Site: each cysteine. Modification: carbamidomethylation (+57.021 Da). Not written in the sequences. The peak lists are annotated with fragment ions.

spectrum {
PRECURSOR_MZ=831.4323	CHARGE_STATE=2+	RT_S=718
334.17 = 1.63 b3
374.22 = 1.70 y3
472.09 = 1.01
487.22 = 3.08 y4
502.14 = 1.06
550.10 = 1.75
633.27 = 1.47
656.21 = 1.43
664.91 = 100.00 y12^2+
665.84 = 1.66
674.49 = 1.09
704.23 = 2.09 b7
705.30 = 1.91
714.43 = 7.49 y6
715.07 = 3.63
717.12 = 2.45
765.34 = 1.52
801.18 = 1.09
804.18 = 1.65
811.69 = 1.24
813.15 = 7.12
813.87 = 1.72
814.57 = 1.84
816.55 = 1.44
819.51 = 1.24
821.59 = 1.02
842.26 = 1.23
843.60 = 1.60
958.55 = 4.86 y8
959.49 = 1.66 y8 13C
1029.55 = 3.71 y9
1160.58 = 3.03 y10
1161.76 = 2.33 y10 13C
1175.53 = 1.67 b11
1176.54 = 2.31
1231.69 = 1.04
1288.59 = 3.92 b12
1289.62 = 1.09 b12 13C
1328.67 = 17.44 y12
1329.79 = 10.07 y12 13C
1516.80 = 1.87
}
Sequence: AYVPAMADENIIVQK
Estimated confidence: 0.99
Next best: none
Calculated mass: 1660.8494 Da
Explained intensity: 79%
Bonds covered: 7 of 14
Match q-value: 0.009
From protein: Methylcrotonoyl-CoA carboxylase beta chain, mitochondrial (Mccc2, Q3ULD5)
Species: Mus musculus
Observed mass: 1660.850 Da

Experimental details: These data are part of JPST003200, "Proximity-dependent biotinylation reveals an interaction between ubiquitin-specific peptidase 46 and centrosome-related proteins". organism=Mus musculus. Sample conditions: strain: Neuro2a; material: cells; treatment: biotin; extract: streptavidin pull-down, SDS-PAGE gel slice, in-gel trypsin digest; method: nanoLC C18, LTQ-Orbitrap Velos Pro, data-dependent CID. Cleaved with trypsin. Fragment m/z values are accurate only to about 0.5.